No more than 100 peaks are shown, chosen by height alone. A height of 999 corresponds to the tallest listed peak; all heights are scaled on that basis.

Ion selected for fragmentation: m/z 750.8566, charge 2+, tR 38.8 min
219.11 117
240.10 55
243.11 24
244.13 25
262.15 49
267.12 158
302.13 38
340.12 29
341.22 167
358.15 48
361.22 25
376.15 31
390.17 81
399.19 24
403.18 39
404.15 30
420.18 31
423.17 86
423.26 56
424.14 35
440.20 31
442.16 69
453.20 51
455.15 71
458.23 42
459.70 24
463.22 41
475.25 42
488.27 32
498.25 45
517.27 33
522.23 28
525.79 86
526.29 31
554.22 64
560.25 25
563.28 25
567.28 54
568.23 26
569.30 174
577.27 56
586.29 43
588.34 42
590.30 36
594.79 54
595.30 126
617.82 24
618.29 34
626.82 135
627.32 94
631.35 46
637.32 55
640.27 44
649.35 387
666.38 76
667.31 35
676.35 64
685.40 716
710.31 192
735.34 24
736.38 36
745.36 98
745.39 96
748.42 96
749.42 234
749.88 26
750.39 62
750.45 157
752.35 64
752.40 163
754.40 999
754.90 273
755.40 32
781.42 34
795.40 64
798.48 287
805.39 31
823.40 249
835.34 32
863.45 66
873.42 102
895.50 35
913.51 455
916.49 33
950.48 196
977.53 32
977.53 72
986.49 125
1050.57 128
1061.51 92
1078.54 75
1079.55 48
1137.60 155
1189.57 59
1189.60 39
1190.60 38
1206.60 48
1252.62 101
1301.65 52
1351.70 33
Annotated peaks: 267.12 is a2, 423.17 is b3, 423.26 is y3, 594.79 is y10-H2O^2, 595.30 is y10-NH3^2, 631.35 is y5-H2O, 649.35 is y5, 748.42 is y6, 863.45 is y7, 950.48 is y8, 1061.51 is y9-NH3, 1078.54 is y9, 1079.55 is y9+i, 1189.57 is y10-NH3, 1206.60 is y10
First choice: YMQQSDVPEYLK (99%)
PTMs: none
Calculated mass: 1499.6966 Da
Neutral mass: 1499.699 Da
Order not shown by the fragments: Y1-M2, P8-E9, Y10-K12
Probable co-eluting peptide: M(+15.99)VEM(+15.99)PVDPLDPPK, charge 2, m/z 750.36; its peaks: 341.22 is y3, 376.15 is b3, 666.38 is y6, 977.53 is y9

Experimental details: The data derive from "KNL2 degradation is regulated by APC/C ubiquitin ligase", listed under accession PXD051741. The material is from Arabidopsis thaliana. Sample details: extract: IgG bead affinity purification, in-gel tryptic digest. The protease here was trypsin. Source instrument: maXis.